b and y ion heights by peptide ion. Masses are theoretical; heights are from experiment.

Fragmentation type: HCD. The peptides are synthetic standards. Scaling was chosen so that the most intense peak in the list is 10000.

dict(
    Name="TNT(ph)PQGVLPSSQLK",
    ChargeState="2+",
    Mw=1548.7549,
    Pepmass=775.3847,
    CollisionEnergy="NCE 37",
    mz_values=[147.113, 216.098, 260.197, 388.255, 475.287, 562.320, 577.332, 659.372, 772.456, 871.525, 928.546, 1056.605, 1153.658],
    intensity_values=[1300, 500, 1500, 300, 900, 700, 900, 10000, 4600, 900, 3999, 900, 3000],
    assignment=["y1", "b2", "y2", "y3", "y4", "y5", "y11^2", "y6", "y7", "y8", "y9", "y10", "y11"]
)

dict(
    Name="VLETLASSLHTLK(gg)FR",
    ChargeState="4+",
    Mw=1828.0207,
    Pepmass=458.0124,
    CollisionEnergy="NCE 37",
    mz_values=[175.119, 213.160, 322.187, 342.202, 425.239, 443.250, 458.262, 503.287, 514.804, 556.334, 558.320, 564.325, 601.836, 637.354, 677.409, 693.896, 744.420, 778.457, 915.516, 1028.600, 1115.632, 1202.664, 1273.701],
    intensity_values=[1700, 4900, 2000, 1700, 1801, 2200, 5098, 100, 800, 300, 900, 2700, 2600, 1801, 4700, 200, 300, 10000, 4299, 600, 300, 300, 200],
    assignment=["y1", "b2", "y2", "b3", "y10^3", "b4", "y6^2", "b13^3", "y7^2", "b5", "y8^2", "y3", "y9^2", "y10^2", "y4", "y11^2", "y12^2", "y5", "y6", "y7", "y8", "y9", "y10"]
)

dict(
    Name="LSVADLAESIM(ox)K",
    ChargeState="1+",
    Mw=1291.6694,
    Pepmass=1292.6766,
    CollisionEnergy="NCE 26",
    mz_values=[294.148, 407.232, 486.256, 494.264, 599.340, 623.307, 670.377, 694.344, 799.420, 807.428, 886.452, 922.455, 993.492, 999.536, 1092.561, 1146.571],
    intensity_values=[1100, 1500, 1500, 10000, 1801, 5400, 2400, 5498, 3101, 6201, 3101, 1899, 2400, 1600, 1500, 3201],
    assignment=["y2", "y3", "b5", "y4", "b6", "y5", "b7", "y6", "b8", "y7", "b9", "y8", "y9", "b10", "y10", "b11"]
)

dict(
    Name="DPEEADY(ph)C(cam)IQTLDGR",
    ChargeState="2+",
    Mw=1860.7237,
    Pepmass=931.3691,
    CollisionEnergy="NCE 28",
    mz_values=[213.087, 232.140, 342.130, 347.167, 460.251, 471.172, 542.209, 561.299, 689.358, 802.442, 873.856, 962.472, 1173.381, 1205.502, 1320.529, 1391.566, 1520.609],
    intensity_values=[1801, 7500, 7700, 5298, 2200, 8599, 5200, 9902, 6699, 1801, 2200, 4800, 1400, 4600, 10000, 10000, 4600],
    assignment=["b2", "y2", "b3", "y3", "y4", "b4", "b5", "y5", "y6", "y7", "y14^2", "y8", "b9", "y9", "y10", "y11", "y12"]
)

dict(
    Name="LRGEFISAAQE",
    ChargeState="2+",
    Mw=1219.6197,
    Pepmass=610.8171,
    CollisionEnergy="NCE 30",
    mz_values=[148.060, 276.119, 347.156, 402.224, 418.193, 437.743, 456.257, 473.261, 603.325, 716.409, 803.441, 874.478, 945.515, 1073.574],
    intensity_values=[1801, 3601, 1100, 1200, 500, 1600, 1100, 900, 1500, 4800, 3701, 9302, 10000, 1899],
    assignment=["y1", "y2", "y3", "b7^2", "y4", "b8^2", "b4", "b9^2", "b5", "b6", "b7", "b8", "b9", "b10"]
)

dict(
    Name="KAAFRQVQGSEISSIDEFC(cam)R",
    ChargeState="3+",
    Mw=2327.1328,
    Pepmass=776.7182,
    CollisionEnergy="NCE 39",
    mz_values=[175.119, 200.139, 271.176, 287.677, 335.150, 351.706, 401.240, 418.245, 465.269, 482.218, 493.780, 537.296, 574.346, 601.817, 611.261, 702.405, 726.288, 801.473, 839.372, 926.404, 929.532, 1013.436, 1065.008, 1100.526, 1126.520, 1202.628, 1342.594, 1399.616],
    intensity_values=[7614, 1023, 682, 568, 1591, 455, 455, 455, 682, 4093, 682, 909, 1705, 1250, 10000, 1705, 6365, 1933, 2386, 3865, 682, 7841, 1023, 568, 1705, 2046, 455, 455],
    assignment=["y1", "b2", "b3", "b5^2", "y2", "b6^2", "b7^2", "b4", "b8^2", "y3", "b9^2", "b10^2", "b5", "b11^2", "y4", "b6", "y5", "b7", "y6", "y7", "b8", "y8", "y18^2", "y19^2", "y9", "b11", "y11", "y12"]
)

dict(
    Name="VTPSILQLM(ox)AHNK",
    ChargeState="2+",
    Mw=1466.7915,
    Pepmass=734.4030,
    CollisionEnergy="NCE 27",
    mz_values=[201.123, 261.156, 298.176, 398.215, 469.252, 542.303, 616.287, 634.345, 684.869, 729.371, 857.430, 970.514, 1083.598, 1267.683],
    intensity_values=[500, 300, 300, 100, 200, 200, 300, 10000, 700, 400, 600, 1100, 200, 1000],
    assignment=["b2", "y2", "b3", "y3", "y4", "y9^2", "y5", "y11^2", "y12^2", "y6", "y7", "y8", "y9", "y11"]
)

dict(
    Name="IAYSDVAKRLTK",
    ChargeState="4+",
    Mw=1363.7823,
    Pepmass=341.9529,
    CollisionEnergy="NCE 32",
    mz_values=[147.113, 185.128, 248.160, 358.742, 361.245, 408.277, 465.790, 509.306, 517.346, 590.838, 645.441, 716.478, 815.546, 930.573, 1017.605],
    intensity_values=[2100, 1200, 1000, 2900, 600, 3501, 1801, 6001, 3101, 800, 4399, 10000, 2600, 1100, 800],
    assignment=["y1", "b2", "y2", "y6^2", "y3", "y7^2", "y8^2", "y9^2", "y4", "y10^2", "y5", "y6", "y7", "y8", "y9"]
)